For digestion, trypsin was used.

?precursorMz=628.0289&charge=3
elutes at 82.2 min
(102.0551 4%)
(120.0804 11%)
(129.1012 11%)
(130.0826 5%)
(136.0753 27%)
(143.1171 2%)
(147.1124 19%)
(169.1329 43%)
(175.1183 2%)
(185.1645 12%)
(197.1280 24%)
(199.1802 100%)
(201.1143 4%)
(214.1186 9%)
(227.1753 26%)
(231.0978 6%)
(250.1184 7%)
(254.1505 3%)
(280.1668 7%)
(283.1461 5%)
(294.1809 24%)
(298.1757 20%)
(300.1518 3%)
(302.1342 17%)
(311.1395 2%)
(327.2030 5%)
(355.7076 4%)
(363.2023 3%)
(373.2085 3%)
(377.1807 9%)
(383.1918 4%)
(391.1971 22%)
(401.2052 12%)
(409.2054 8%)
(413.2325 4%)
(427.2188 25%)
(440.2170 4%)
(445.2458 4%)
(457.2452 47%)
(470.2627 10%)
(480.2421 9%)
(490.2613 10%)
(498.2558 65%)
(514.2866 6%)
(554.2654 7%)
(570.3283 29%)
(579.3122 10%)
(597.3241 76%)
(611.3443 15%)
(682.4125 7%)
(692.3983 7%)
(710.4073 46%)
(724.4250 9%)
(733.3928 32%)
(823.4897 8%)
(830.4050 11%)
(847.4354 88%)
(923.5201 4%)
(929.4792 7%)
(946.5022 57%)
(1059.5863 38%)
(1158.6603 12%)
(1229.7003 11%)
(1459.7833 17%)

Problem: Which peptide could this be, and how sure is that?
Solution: LIPVTEAVLVNYIYFK (99%)

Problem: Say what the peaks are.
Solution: 102.0551 (imm E), 120.0804 (imm F), 129.1012 (y1-H2O+), 136.0753 (imm Y), 147.1124 (y1+), 169.1329 (internal-PV-CO), 197.1280 (internal-PV), 199.1802 (a2+), 214.1186 (internal-VN), 227.1753 (b2+), 231.0978 (internal-TE), 280.1668 (internal-PVT-H2O), 283.1461 (internal-YF-CO), 294.1809 (y2+), 298.1757 (internal-PVT), 302.1342 (internal-TEA), 311.1395 (internal-YF), 327.2030 (internal-LVN), 377.1807 (internal-VNY), 391.1971 (internal-NYI), 401.2052 (internal-VTEA), 427.2188 (internal-PVTE), 440.2170 (y3-NH3+), 457.2452 (y3+), 498.2558 (internal-PVTEA), 570.3283 (y4+), 597.3241 (internal-PVTEAV), 724.4250 (b7+), 733.3928 (y5+), 823.4897 (b8+), 830.4050 (y6-NH3+), 847.4354 (y6+), 929.4792 (y7-NH3+), 946.5022 (y7+), 1059.5863 (y8+), 1158.6603 (y9+), 1229.7003 (y10+), 1459.7833 (y12+)

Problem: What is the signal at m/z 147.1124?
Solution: Ion: y1+. m/z: 147.1124. Corresponds to the last residue (K), charge 1+.

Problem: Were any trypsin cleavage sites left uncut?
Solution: Zero missed sites.

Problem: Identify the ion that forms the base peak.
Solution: Ion a2+ is the peak at m/z 199.1802: the first 2 residues (LI), charge 1+, minus CO.

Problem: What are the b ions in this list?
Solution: b2, b7 and b8.